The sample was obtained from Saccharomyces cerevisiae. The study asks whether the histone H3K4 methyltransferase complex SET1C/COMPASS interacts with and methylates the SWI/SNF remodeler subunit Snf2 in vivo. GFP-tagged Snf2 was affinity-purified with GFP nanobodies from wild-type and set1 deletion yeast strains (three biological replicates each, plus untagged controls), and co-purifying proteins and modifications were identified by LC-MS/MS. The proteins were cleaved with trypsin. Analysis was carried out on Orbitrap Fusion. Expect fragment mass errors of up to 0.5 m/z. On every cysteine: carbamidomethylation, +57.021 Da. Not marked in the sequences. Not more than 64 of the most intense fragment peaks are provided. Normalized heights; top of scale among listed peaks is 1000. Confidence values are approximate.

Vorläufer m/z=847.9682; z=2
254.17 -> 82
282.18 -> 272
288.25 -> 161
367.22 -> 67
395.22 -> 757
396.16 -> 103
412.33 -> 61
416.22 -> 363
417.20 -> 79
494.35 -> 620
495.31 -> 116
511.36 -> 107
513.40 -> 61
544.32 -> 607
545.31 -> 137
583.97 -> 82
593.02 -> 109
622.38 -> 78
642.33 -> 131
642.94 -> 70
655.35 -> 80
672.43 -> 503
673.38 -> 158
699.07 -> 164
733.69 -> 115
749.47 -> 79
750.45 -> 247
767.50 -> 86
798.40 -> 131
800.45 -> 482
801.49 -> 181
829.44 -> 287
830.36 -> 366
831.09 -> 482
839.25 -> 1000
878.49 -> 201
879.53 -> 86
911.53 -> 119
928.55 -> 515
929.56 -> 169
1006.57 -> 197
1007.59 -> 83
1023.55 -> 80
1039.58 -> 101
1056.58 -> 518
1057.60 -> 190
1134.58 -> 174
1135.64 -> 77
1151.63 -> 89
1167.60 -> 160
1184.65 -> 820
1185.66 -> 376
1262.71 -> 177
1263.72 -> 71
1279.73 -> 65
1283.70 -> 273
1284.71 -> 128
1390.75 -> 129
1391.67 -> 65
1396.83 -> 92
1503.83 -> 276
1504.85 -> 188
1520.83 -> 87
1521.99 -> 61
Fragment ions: -
Best candidate: not identified